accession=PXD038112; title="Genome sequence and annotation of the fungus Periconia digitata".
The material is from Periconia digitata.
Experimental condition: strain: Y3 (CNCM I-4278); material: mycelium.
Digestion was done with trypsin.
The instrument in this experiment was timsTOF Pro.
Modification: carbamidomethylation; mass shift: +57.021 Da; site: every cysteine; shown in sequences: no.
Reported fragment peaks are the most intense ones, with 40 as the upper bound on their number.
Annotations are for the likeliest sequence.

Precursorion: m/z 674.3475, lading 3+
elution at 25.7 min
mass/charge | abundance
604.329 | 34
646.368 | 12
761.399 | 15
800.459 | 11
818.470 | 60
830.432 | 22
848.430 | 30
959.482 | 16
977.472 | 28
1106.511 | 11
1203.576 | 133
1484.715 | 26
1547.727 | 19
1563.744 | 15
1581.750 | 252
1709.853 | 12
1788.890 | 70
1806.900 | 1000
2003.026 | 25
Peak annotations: 646.368 y6, 761.399 y7 +D, 848.430 y8 +S, 977.472 y9 +E, 1106.511 y10 +E, 1203.576 y11 +P, 1484.715 y14 +PPS, 1581.750 y15 +P, 1709.853 y16 +K, 1806.900 y17 +P, 818.470 b8, 830.432 y8-18, 1563.744 y15-18, 1788.890 y17-18, 800.459 b8-18
Best hit: TIPKPPPSPEESDLASDLK (secure)
Elemental formula: C89H145N21O32 | Calculated monoisotopic mass: 2020.0365 Da | Bonds covered: 10 of 18 | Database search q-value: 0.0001 | Source protein: Uncharacterized protein (PDIGIT_LOCUS13216, A0A9W4UTH9) | Organism: Periconia digitata | Measured neutral mass: 2020.021 Da | Cleavage: one end was not made by the enzyme | Order not fixed by the main ion series: T1-I2, P6-S8, L14-K19